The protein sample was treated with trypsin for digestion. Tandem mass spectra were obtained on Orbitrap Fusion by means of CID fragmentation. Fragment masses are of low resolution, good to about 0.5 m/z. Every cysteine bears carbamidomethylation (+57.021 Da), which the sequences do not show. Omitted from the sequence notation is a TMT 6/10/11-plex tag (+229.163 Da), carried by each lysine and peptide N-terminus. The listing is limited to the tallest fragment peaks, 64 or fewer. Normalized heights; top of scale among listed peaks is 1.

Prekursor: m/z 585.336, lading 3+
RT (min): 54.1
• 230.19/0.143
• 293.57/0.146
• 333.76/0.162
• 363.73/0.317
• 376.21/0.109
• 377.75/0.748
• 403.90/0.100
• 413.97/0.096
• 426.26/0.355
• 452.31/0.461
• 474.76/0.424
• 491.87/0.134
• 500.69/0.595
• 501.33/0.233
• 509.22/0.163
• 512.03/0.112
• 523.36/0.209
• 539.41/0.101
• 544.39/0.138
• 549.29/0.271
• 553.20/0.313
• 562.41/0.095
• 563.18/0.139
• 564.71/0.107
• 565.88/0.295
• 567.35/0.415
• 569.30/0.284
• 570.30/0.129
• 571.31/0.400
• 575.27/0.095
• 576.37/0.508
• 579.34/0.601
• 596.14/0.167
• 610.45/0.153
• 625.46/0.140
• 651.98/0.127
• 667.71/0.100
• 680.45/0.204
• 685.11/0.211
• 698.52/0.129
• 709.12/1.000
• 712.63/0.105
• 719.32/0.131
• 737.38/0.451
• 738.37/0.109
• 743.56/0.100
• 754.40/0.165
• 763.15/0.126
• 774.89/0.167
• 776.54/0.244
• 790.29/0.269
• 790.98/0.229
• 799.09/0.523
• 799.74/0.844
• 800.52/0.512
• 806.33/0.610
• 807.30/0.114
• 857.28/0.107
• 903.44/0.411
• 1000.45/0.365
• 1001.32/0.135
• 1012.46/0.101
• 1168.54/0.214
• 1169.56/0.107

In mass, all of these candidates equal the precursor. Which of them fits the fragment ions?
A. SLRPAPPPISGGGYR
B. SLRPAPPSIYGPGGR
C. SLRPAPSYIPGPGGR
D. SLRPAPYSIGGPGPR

Result: A, SLRPAPPPISGGGYR.

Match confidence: firm
Marked peaks:
709.12,b13^2
377.75,b5^2
806.33,y8
579.34,precursor-H2O^3
500.69,y10^2
452.31,y9^2 or y4
737.38,b5-NH3
474.76,b7^2
903.44,y9
1000.45,y10
426.26,b6^2
569.30,b3-NH3
790.29,b14^2
1168.54,y12
523.36,b8^2
680.45,b12^2
596.14,y6
754.40,b5
509.22,y5
293.57,b3^2
1001.32,y10 isotope
491.87,y10-H2O^2
719.32,y14^2
570.30,b3-NH3 isotope
651.98,b11^2
807.30,y8 isotope
738.37,b5-NH3 isotope
1169.56,y12 isotope
403.90,y8^2